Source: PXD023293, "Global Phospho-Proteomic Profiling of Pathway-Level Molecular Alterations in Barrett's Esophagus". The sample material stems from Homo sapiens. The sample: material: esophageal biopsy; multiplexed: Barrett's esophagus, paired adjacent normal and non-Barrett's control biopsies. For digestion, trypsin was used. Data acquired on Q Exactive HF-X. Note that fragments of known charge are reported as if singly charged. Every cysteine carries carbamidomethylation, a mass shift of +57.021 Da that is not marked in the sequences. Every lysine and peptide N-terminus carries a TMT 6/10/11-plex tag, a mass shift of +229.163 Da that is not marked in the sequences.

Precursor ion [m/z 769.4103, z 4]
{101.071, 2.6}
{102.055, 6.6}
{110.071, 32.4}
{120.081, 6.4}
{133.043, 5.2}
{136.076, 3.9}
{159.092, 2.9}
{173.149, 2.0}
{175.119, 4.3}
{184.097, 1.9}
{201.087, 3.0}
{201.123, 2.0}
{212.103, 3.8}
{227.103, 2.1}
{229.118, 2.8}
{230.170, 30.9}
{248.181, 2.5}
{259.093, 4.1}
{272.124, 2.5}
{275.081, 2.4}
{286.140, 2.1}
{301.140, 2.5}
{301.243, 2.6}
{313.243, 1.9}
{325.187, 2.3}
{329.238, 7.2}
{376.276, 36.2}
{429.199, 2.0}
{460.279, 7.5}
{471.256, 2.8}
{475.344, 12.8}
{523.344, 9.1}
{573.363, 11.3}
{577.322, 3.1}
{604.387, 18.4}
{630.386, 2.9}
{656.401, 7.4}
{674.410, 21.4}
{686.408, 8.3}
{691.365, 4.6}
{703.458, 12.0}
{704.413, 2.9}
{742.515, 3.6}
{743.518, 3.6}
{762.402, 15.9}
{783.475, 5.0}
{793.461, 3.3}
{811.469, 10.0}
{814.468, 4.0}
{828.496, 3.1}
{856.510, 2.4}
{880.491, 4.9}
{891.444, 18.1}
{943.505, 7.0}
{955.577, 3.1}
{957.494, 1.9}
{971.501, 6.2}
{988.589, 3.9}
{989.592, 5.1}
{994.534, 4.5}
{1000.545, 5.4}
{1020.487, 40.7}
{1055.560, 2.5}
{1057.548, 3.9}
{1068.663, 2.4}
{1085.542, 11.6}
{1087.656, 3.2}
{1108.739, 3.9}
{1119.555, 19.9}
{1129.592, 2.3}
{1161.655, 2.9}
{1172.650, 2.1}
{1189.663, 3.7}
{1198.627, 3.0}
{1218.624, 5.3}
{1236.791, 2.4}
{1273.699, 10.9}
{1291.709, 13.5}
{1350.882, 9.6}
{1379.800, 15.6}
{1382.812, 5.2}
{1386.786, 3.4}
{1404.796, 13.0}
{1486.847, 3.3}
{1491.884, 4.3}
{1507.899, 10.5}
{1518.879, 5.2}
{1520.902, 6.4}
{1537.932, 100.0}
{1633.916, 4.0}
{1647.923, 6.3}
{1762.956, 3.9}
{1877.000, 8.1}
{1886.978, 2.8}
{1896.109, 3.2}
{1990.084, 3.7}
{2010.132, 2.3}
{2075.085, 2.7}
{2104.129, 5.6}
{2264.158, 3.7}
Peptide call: VMITHCNLNEFKEWQYFK
Confidence in the match: 99%
Theoretical neutral mass: 3073.6126 Da
Error: -0.2 ppm
From protein: N-acetylgalactosaminyltransferase 7 (GALNT7, Q86SF2)
Residues: 595-612
Taxon: Homo sapiens
Stretches of unproven order: none
Fragment ions: imm. Q = 101.071 | imm. E = 102.055 | imm. H = 110.071 | imm. F = 120.081 | imm. C(cam) = 133.043 | imm. Y = 136.076 | imm. W = 159.092 | cleaved tag = 230.170 | a1+ = 301.243 | b1+ = 329.238 | y1+ = 376.276 | b2+ = 460.279 | y2+ = 523.344 | b3+ = 573.363 | b4-H2O+ = 656.401 | b4+ = 674.410 | y3+ = 686.408 | a5+ = 783.475 | b5-H2O+ = 793.461 | b5+ = 811.469 | y4+ = 814.468 | a6+ = 943.505 | b6+ = 971.501 | y5+ = 1000.545 | a7+ = 1057.548 | b7+ = 1085.542 | y6+ = 1129.592 | b8+ = 1198.627 | y7+ = 1486.847 | y8+ = 1633.916 | y9+ = 1762.956 | y10+ = 1877.000 | y11+ = 1990.084 | b13+ = 2075.085 | y12+ = 2104.129 | y13+ = 2264.158